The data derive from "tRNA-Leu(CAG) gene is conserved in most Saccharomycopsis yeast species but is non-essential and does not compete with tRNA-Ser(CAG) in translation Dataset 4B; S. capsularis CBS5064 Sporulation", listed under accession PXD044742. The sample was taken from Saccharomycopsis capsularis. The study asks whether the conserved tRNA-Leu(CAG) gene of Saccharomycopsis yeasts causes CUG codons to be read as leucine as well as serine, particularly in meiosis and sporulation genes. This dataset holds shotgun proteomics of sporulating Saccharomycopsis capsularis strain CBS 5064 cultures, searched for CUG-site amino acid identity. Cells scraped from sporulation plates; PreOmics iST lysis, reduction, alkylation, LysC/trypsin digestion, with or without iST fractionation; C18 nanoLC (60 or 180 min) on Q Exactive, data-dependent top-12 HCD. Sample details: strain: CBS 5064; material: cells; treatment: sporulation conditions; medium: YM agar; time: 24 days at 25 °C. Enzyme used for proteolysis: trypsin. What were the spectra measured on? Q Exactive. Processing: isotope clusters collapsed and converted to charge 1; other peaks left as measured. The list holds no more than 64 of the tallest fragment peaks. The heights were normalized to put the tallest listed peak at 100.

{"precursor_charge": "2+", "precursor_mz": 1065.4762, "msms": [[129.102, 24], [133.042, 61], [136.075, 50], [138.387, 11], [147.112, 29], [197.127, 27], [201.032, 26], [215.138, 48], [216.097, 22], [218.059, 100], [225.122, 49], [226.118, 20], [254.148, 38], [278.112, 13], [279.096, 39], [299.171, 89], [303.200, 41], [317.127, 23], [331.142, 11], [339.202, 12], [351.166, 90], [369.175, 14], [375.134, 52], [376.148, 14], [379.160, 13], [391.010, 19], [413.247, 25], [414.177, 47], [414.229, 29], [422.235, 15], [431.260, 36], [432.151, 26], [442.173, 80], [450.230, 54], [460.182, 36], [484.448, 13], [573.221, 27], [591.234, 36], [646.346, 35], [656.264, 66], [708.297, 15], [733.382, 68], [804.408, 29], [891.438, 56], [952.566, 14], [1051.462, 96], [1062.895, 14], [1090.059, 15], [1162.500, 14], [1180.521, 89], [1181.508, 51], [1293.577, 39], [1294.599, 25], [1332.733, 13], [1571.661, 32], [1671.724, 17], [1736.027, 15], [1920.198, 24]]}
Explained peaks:
129.102	y1-H2O
133.042	imm. C(cam)
136.075	imm. Y
147.112	y1
215.138	a2
225.122	b2-H2O
303.200	y3
317.127	internal GC[+57.0215]V
331.142	internal LGC[+57.0215]
375.134	internal C[+57.0215]VD
413.247	y4-H2O
414.229	y4-NH3
431.260	y4
432.151	internal GC[+57.0215]VD
442.173	b4-H2O
460.182	b4
646.346	y6
656.264	b6-H2O
733.382	y7
804.408	y8
891.438	y9
1051.462	y10
1162.500	y11-H2O
1180.521	y11
1293.577	y12
1571.661	y14
Top hit: ELGC[+57.0215]VDYLEC[+57.0215]SASSQQGVK
Confidence in the match: 99%
Not ruled out: -
Calculated monoisotopic mass: 2128.9405 Da
Precursor error: -1.3 ppm
Intensity explained: 55%
Backbone bonds with an ion: 12 of 18
Protein match: Rho family GTPase (DASC09_042400, A0AAV5QQU8)
Protein positions: 149-167
Neutral mass: 2128.938 Da
Residues the ladder does not order: E1-C4, D6-Y7, S14-Q15, G17-V18